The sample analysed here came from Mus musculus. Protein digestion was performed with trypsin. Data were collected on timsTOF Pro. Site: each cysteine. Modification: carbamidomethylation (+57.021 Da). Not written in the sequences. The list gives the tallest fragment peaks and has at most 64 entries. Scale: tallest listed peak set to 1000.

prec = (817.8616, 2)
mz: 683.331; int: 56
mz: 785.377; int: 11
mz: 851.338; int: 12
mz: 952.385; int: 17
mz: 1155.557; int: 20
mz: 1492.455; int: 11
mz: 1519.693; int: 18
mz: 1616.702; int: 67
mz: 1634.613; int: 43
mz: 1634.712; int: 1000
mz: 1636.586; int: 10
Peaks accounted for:
ion	m/z
y6	683.33
y10	1155.56
y14	1519.69
b8	851.34
b9 +T	952.39
parent	1634.71
Top candidate: DGYGSPHHTPPCGPR (90%)
PTMs: only the fixed ones; Chemical formula: C69H99N23O22S; Calculated mass: 1633.7056 Da; Explained intensity: 89%; Backbone bonds with an ion: 4 of 14; Neutral mass: 1633.709 Da